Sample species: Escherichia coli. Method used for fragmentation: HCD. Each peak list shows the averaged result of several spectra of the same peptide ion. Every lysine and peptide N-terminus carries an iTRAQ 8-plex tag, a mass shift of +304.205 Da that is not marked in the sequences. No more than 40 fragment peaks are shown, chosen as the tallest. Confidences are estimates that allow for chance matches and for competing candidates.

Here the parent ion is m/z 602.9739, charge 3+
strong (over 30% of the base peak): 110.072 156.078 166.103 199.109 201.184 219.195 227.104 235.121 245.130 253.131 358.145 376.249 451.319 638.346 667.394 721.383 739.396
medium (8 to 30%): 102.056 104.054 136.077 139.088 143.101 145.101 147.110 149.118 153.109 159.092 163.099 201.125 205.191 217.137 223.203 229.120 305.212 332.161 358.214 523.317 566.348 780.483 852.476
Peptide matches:
#1 AFDTLPEMIMTPH, probability 99%
Formula: C74[13C]7H127N18[15N]O23S2
Matched intensity: 48%
Cleavages seen: 7 of 12
Protein: Constitutive lysine decarboxylase (ldcC, P52095)
Location: 609-621
Organism: Escherichia coli
Order not fixed by the main ion series: P6-T11
Interpreted peaks: immonium E 102.056; immonium M 104.054; immonium H 110.072; y1 156.078; y2-18 235.121; y2 253.131; cleaved tag 305.212; int PEM 358.145; b1 376.249; b2 523.317; b3 638.346; b4-18 721.383; b4 739.396; b5 852.476